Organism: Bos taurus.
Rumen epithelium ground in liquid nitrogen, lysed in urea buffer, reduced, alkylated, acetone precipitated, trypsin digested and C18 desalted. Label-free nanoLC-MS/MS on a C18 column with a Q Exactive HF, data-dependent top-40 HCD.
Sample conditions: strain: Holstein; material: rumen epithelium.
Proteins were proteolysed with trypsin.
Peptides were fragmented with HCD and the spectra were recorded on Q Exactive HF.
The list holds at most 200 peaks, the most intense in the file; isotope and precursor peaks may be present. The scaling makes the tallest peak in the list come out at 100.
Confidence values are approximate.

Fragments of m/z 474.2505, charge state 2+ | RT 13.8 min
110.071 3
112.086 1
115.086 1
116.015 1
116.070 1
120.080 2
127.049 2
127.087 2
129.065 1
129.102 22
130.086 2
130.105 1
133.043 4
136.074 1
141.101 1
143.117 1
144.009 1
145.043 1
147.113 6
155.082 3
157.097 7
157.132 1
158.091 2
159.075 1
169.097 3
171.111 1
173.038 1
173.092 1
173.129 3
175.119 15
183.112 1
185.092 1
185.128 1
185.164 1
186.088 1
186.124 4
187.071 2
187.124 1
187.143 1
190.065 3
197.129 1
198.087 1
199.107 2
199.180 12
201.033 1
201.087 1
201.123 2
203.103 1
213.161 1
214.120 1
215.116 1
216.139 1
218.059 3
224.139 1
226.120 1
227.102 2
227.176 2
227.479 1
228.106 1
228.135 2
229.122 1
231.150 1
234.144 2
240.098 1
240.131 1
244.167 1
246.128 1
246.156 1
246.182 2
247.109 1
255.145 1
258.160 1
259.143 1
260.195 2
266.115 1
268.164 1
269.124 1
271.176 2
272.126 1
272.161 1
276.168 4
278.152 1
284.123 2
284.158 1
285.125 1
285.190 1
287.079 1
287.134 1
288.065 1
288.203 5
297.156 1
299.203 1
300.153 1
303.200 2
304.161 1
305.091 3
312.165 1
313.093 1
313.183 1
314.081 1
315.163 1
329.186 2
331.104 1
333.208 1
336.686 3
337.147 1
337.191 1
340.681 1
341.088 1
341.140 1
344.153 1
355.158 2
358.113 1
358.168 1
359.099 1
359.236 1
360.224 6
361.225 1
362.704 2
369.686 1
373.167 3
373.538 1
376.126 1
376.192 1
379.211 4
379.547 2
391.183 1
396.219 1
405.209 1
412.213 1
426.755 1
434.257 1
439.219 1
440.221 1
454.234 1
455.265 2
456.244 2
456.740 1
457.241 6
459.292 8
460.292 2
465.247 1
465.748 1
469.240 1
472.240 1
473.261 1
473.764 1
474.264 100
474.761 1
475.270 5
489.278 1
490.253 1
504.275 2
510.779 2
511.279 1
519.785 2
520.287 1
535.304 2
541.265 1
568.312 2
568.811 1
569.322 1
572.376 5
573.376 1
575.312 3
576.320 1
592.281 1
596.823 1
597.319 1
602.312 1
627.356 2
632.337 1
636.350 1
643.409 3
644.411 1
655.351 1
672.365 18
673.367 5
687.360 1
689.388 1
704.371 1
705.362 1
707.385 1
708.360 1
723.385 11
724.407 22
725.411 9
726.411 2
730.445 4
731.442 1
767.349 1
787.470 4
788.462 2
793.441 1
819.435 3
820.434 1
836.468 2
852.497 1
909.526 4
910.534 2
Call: C(cam)GSAIVGGVK (prob. 99%)
Modified residues: carbamidomethylation on C1
Precursor mass error: -4.4 ppm
Matched intensity: 18%
Cleavages seen: 9 of 9
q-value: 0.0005
Taxon: Bos taurus
Neutral mass: 946.486 Da
Order taken from the database: none
Labelled peaks: {"129.102": "y1-H2O", "130.086": "y1-NH3", "130.105": "y1-H2O iso1", "133.043": "a1", "147.113": "y1", "190.065": "a2", "218.059": "b2", "246.182": "y2", "285.190": "y3-H2O", "287.079": "b3-H2O", "303.200": "y3", "305.091": "b3", "358.113": "b4-H2O", "360.224": "y4", "361.225": "y4 iso1", "376.126": "b4", "459.292": "y5", "460.292": "y5 iso1", "465.247": "precursor-H2O++", "465.748": "precursor-H2O++ iso1", "572.376": "y6", "573.376": "y6 iso1", "643.409": "y7", "644.411": "y7 iso1", "730.445": "y8", "731.442": "y8 iso1", "787.470": "y9"}